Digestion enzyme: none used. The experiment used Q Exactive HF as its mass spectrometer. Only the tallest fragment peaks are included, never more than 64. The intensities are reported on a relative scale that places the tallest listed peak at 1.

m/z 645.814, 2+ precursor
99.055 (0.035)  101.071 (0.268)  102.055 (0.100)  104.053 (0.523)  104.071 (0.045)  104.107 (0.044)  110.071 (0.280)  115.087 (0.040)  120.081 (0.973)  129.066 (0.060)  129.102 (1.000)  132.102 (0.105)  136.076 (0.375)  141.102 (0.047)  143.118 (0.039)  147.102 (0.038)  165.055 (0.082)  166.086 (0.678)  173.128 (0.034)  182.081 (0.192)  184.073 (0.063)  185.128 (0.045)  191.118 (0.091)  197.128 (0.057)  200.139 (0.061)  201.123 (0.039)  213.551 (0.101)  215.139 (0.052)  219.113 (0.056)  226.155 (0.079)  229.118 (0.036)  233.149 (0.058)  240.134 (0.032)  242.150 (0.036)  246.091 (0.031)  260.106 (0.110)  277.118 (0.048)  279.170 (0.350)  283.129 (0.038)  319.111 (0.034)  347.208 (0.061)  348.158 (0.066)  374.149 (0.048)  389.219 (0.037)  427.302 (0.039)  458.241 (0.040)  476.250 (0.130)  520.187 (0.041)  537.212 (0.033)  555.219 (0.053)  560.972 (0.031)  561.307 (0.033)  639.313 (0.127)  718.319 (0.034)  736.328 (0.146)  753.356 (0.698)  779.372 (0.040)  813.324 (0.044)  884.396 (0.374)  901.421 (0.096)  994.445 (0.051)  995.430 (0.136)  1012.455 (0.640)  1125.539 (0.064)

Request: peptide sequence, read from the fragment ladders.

Precursor at m/z 645.814 and 2+, hence neutral mass 1289.613 Da.

b series, read from the N-terminus, beginning at a proton (1.007):
b2 200.139: +199.132 = maybe A + K; order not shown
b3 347.208: +147.069 = F
b4 476.250: +129.042 = E
b5 639.313: +163.063 = Y
b6 753.356: +114.043 = N
b7 884.396: +131.040 = M
b8 1012.455: +128.059 = Q
b9 1125.539: +113.084 = L/I
End of the b ladder to MH+ - H2O: 147.07 = F

These singly charged ions give only part of the sequence: <199.132>FEYNMQLF. Leu and Ile weigh the same, so both are written L.

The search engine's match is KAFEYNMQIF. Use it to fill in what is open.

The gap of 199.132 is KA, calculated 199.132.
Calculated mass 1289.611 Da; observed 1289.613 Da.

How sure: 99%
Peaks accounted for: {"101.071": "immonium Q", "102.055": "immonium E", "104.053": "immonium M", "120.081": "immonium F", "136.076": "immonium Y", "166.086": "y1", "191.118": "AF-CO internal", "200.139": "b2", "219.113": "AF internal", "242.150": "QI internal", "246.091": "NM internal", "260.106": "MQ internal", "277.118": "FE internal", "279.170": "y2", "347.208": "b3", "374.149": "NMQ internal", "389.219": "y3-H2O", "458.241": "b4-H2O", "476.250": "b4", "537.212": "YNMQ internal", "639.313": "b5", "736.328": "b6-NH3", "753.356": "b6", "884.396": "b7", "994.445": "b8-H2O", "995.430": "b8-NH3", "1012.455": "b8", "1125.539": "b9"}